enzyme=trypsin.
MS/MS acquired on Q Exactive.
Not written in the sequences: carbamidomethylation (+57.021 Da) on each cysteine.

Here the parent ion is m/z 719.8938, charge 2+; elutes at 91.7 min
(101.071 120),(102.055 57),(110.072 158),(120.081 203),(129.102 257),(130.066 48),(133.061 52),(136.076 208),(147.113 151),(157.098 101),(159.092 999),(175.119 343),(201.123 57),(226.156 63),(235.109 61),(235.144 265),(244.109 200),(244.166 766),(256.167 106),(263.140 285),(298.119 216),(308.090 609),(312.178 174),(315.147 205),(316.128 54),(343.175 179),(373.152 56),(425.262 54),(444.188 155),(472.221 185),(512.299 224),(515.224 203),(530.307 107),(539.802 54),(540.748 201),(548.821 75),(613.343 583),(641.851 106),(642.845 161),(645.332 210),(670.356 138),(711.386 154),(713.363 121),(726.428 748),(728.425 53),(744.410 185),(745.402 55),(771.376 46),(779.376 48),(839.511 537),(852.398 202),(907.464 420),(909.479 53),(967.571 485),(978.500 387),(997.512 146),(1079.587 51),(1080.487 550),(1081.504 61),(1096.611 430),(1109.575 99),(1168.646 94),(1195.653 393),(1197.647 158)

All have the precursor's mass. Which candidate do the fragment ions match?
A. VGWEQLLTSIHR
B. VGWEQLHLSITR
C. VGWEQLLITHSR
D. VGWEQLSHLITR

Option A. Compare the matched b and y ions: 15 for A, 11 for B, 12 for C and 11 for D.

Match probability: 0.99
Peak assignments: 175.119 y1, 312.178 y2, 425.262 y3, 512.299 y4, 613.343 y5, 726.428 y6, 839.511 y7, 967.571 y8, 1096.611 y9, 641.851 y10²⁺, 670.356 y11²⁺, 157.098 b2, 343.175 b3, 472.221 b4, 713.363 b6, 1079.587 y9-NH3, 539.802 y9-H2O²⁺, 909.479 b8-H2O, 129.102 a2, 711.386 precursor-NH3²⁺, 201.123 int. SI, 244.109 int. GW, 298.119 int. WE-H2O, 316.128 int. WE, 373.152 int. GWE, 444.188 int. WEQ, 101.071 imm Q, 102.055 imm E, 110.072 imm H, 159.092 imm W